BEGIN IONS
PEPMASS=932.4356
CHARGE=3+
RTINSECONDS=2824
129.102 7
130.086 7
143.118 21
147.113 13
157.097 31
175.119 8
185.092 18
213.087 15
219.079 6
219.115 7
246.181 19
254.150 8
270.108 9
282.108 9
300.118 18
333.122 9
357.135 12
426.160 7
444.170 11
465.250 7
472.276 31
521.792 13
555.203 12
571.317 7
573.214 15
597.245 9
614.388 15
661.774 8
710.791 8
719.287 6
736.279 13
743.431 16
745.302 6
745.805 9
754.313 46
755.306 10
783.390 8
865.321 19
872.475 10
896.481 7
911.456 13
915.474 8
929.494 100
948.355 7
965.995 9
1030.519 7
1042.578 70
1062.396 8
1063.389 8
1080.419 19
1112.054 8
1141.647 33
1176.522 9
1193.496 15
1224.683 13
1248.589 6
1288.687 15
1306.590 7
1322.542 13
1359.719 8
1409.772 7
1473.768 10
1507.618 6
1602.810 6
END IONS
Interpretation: SPDGSEYETNLENAM(+15.99)VIGEEK(+14.02)PEVK, probability 60%; else PSDGSEYETNLENAM(+15.99)VIGEEK(+14.02)PEVK, probability 25%
The order of two neighbouring residues is in doubt.
Precursor neutral mass: 2794.285 Da
Annotation, taking the likeliest candidate: 147.113: y1; 246.181: y2; 472.276: y4; 614.388: y5; 743.431: y6; 872.475: y7; 929.494: y8; 465.250: y8²⁺; 1042.578: y9; 521.792: y9²⁺; 1141.647: y10; 1288.687: y11; 1359.719: y12; 1473.768: y13; 1602.810: y14; 915.474: y16²⁺; 965.995: y17²⁺; 1030.519: y18²⁺; 1112.054: y19²⁺; 1248.589: y22²⁺; 185.092: b2; 300.118: b3; 444.170: b5; 573.214: b6; 736.279: b7; 865.321: b8; 1080.419: b10; 1193.496: b11; 1322.542: b12; 1507.618: b14; 129.102: y1-H2O; 130.086: y1-NH3; 1224.683: y11-CH4SO; 1409.772: y13-CH4SO; 282.108: b3-H2O; 426.160: b5-H2O; 555.203: b6-H2O; 948.355: b9-H2O; 1062.396: b10-H2O; 1063.389: b10-NH3; 157.097: a2; 213.087: internal-PD; 219.079: internal-AM(+15.99); 270.108: internal-PDG; 333.122: internal-NAM(+15.99)

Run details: Experimental condition: organism: Metallosphaera javensis; material: whole cells; treatment: none (host monoculture). Proteins were proteolysed with trypsin. MS instrument: Orbitrap Exploris 480 | fragmentation: HCD.